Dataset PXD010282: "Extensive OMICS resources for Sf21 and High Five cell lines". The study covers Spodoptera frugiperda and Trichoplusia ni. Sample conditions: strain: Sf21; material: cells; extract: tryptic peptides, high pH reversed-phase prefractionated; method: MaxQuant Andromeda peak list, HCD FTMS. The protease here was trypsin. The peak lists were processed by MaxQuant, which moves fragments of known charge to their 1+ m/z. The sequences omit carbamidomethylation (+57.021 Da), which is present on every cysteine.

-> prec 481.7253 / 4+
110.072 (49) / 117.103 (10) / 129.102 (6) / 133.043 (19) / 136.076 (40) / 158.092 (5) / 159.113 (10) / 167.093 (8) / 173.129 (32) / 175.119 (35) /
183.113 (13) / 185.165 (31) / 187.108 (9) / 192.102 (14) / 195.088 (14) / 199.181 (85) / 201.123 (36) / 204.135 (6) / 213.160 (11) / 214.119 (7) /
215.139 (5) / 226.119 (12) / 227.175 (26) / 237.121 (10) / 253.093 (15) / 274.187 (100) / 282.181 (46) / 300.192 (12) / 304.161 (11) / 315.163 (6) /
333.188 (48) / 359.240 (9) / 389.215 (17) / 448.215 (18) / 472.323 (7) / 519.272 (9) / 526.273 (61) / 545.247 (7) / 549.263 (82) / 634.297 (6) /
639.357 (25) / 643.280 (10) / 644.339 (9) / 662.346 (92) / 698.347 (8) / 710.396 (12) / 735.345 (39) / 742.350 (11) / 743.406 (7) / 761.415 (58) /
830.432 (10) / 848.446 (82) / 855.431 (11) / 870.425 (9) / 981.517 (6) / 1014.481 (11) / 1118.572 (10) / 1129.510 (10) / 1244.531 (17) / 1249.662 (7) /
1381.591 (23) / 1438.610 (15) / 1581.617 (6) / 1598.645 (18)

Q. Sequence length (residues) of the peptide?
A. The peptide is 17 residues long.

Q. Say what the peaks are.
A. y1 at 175.119; y2 at 274.187; y3 at 389.215; y4 at 526.273; y5 at 639.357; y6 at 710.396; y7 at 870.425; y9 at 1014.481; y10 at 1129.510; y11 at 1244.531; y12 at 1381.591; y13 at 1438.610; y14 at 1598.645; b2 at 227.175; y1-17 at 158.092; y14-17 at 1581.617; b6-18 at 662.346; a2 at 199.181; int(GH-28) at 167.093; int(LV-28) at 185.165; int(GH) at 195.088; int(LV) at 213.160; int(HD) at 253.093; imm. H at 110.072; imm. C(cam) at 133.043

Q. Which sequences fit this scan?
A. LLVCGHDDGSCALHDVR (prob. 99%)

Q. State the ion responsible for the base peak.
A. The ion y2 gives the peak at m/z 274.187; it corresponds to the last 2 residues (VR), charge 1+.

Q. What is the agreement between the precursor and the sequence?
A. The m/z calculates to 481.7255, so the error is -0.3 ppm.

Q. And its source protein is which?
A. WD repeat-containing protein 47 isoform X1 (LOC118269030, A0A9R0E7G7, Spodoptera frugiperda), residues 805 to 821; number of other genes with the same peptide: 3.

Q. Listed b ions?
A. b2.